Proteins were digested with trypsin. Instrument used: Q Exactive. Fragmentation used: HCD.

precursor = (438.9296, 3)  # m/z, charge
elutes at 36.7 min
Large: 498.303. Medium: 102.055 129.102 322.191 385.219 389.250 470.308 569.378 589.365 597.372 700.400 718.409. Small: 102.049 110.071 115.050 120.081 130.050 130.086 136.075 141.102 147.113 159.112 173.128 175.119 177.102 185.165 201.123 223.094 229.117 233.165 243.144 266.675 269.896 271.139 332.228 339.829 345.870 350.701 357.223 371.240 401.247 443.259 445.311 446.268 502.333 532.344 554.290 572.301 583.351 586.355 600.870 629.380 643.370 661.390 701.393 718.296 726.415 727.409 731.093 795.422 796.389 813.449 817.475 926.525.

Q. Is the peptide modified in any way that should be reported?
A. Yes, it bears a diglycine remnant of ubiquitin on K9.

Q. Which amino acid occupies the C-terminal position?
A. Lysine (K)

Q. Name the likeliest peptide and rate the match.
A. RVELVESLK[+114.0429]K [99%]

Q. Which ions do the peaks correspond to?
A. {"y1": 147.113, "y2": 389.250, "y3": 502.333, "y4": 589.365, "y5": 718.409, "y6": 817.475, "b3": 385.219, "b4": 498.303, "b5": 597.372, "b6": 726.415, "b7": 813.449, "b8": 926.525, "y1-H2O": 129.102, "y1-NH3": 130.086, "y2-H2O": 371.240, "y5-H2O": 700.400, "y5-H2O++": 350.701, "b2-NH3++": 120.081, "a3": 357.223, "a4": 470.308, "a5": 569.378, "internal SL-CO": 173.128, "internal SL": 201.123, "internal VE": 229.117, "internal SLK[+114.0429]": 443.259, "internal ESLK[+114.0429]": 572.301, "immonium E": 102.055}

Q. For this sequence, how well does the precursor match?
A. The computed m/z is 438.9295; the error is therefore +0.2 ppm.

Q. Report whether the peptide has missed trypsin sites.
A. Number missed: 1, directly after R1.

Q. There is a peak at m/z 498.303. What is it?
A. Assignment for m/z 498.303: b4, i.e. the first 4 residues (RVEL), charge 1+.

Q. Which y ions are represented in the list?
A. y1, y2, y3, y4, y5 and y6.